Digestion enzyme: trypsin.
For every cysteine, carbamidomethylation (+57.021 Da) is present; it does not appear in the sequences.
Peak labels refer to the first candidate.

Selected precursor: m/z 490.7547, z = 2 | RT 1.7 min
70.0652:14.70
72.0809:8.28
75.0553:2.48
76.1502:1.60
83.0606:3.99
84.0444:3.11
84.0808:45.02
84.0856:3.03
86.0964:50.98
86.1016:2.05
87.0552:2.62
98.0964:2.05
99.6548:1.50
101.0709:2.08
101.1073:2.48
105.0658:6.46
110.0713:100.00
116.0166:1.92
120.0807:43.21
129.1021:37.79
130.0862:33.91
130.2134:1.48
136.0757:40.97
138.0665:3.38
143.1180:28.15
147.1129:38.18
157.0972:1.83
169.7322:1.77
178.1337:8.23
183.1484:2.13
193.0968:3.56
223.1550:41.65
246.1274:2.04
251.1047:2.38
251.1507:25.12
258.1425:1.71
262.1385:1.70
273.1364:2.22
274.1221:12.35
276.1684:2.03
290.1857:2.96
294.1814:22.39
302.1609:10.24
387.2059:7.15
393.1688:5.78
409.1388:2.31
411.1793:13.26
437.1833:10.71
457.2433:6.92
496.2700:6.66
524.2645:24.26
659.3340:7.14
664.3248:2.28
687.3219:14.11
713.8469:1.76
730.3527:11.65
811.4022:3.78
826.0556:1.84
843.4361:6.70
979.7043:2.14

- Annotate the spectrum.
  147.1129 y1 | 294.1814 y2 | 457.2433 y3 | 730.3527 y5 | 843.4361 y6 | 251.1507 b2 | 411.1793 b3 | 524.2645 b4 | 687.3219 b5 | 129.1021 y1-18 | 130.0862 y1-17 | 276.1684 y2-18 | 393.1688 b3-18 | 223.1550 a2 | 496.2700 a4 | 659.3340 a5 | 246.1274 int. IC-28 | 274.1221 int. IC | 387.2059 int. ICL | 437.1833 int. CLY | 84.0808 imm. K-17 | 86.0964 imm. L/I | 101.1073 imm. K | 110.0713 imm. H | 120.0807 imm. F | 136.0757 imm. Y

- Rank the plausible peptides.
  HICLYFK, confident, 99%